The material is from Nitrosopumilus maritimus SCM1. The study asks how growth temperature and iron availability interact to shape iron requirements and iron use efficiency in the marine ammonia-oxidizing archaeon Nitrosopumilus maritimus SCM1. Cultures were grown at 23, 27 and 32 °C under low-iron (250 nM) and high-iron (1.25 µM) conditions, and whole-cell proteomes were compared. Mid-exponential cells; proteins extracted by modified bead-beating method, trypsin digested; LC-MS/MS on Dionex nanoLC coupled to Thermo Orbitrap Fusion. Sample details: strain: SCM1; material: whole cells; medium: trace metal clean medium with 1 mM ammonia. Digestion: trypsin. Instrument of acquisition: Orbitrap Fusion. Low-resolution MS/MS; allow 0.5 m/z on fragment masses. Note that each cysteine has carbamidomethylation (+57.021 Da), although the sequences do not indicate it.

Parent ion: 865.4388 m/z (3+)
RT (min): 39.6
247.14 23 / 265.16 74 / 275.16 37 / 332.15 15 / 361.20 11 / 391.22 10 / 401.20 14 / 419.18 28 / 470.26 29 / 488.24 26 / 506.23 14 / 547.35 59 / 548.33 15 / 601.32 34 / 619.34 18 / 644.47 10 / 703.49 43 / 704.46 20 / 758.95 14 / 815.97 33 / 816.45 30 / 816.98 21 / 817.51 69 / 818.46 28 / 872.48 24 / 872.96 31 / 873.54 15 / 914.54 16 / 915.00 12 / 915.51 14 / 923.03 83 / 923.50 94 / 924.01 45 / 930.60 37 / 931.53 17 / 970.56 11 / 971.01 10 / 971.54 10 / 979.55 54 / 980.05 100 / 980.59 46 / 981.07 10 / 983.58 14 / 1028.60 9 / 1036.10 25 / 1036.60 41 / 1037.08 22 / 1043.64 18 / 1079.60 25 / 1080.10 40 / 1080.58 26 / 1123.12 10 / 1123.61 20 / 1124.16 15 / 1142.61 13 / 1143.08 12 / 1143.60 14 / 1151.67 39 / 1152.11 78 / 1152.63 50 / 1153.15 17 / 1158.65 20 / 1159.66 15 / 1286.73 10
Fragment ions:
  923.03 y17++
  265.16 a2
  817.51 y8
  547.35 y5
  979.55 y18++
  703.49 y7
  1151.67 y22++
  275.16 b2-H2O
  930.60 y9
  815.97 y15++
  419.18 b4-H2O
  818.46 y8 M+1
  1036.10 y19++
  1079.60 b10 or y20++
  872.48 y16++
  1158.65 y11
  704.46 y7 M+1
  1043.64 y10
  619.34 b6-H2O
  931.53 y9 M+1
  1159.66 y11 M+1
  548.33 y5 M+1
  332.15 b3-H2O
  506.23 b5-H2O or y14+++
  361.20 y3
  1123.12 y21++
  1286.73 y12
Best hit: EYGSSLLTIDNDKDLLNGVGESVR (very high)
Precursor error: +2.9 ppm
Matched intensity: 46%
Source protein: GMP synthase [glutamine-hydrolyzing] (guaA, A9A5Z1)
Organism: Nitrosopumilus maritimus
Precursor neutral mass: 2593.295 Da
Residues the ladder does not order: E1-Y2, D10-D12, G18-V19, G20-E21, S22-R24